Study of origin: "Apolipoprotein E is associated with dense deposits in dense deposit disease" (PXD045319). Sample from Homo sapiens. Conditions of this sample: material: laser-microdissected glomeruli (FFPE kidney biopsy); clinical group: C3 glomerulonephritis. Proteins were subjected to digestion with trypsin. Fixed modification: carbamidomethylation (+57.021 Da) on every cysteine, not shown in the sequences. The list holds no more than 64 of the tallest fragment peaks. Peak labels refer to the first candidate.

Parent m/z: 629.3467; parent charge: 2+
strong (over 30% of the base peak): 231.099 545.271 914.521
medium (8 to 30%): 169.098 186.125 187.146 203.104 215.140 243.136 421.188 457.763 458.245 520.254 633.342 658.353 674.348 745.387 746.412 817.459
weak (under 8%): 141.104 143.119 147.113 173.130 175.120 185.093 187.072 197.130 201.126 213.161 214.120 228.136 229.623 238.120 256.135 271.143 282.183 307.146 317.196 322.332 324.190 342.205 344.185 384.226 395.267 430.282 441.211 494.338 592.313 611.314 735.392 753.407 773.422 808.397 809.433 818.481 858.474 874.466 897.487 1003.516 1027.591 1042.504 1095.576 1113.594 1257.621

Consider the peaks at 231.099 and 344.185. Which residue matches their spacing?
The spacing comes out at 113.086. That corresponds to leucine or isoleucine (L/I), residue mass 113.084.

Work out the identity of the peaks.
141.104  internal PA-CO
147.113  y1+
169.098  internal PA
186.125  internal VN-CO
203.104  a2+
213.161  internal LV
214.120  internal VN
215.140  internal EI-CO
231.099  b2+
243.136  internal EI
282.183  internal IPA
307.146  y2+
344.185  b3+
395.267  internal IPAL
421.188  y3+
457.763  y8++
494.338  internal PALLV
520.254  y4+
633.342  y5+
746.412  y6+
817.459  y7+
897.487  y8-NH3+
914.521  y8+
1027.591  y9+

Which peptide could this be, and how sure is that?
TEIPALLVNCK [very strong, 99%]